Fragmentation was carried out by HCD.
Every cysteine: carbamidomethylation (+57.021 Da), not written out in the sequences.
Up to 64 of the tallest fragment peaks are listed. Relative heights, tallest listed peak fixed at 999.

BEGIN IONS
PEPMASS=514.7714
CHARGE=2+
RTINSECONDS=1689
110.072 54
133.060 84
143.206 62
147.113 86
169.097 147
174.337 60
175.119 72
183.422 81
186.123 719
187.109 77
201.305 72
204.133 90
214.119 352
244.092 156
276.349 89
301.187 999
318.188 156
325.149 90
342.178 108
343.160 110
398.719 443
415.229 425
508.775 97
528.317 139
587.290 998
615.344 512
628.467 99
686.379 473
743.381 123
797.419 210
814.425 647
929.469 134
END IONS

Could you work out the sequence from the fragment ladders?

The 2+ precursor ion, m/z 514.7714, has neutral mass 1027.528 Da.

y series, reading in from the C-terminus, initial value water plus a proton (19.018):
y1 147.113: +128.095 = K
y2 204.133: +57.020 = G
y3 301.187: +97.054 = P
y4 415.229: +114.042 = N
y5 528.317: +113.088 = L/I
y6 615.344: +87.027 = S
y7 686.379: +71.035 = A
y9 929.469: +243.090 = a mass that would fit D + Q, or E + N, or G + W
Intact peptide (MH+) less the final y ion: 99.07 = V

Reading, N- to C-terminus: V[243.090]ASLNPGK (unresolved stretches are given as masses). L = Leu or Ile.

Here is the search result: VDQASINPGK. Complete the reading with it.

243.090 = DQ (calculated 243.086)
Total: 1027.530 Da calculated, 1027.528 Da from the precursor.

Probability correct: 99%
Marked peaks: y1 +K 147.113 | y2 +G 204.133 | y3 +P 301.187 | y4 +N 415.229 | y5 +I 528.317 | y6 +S 615.344 | y7 +A 686.379 | y9 +DQ 929.469 | b3 +VDQ 343.160 | y2-H2O 186.123 | y8-NH3 797.419 | y8-H2O(2+) 398.719 | b3-H2O 325.149 | a2 187.109 | DQ internal 244.092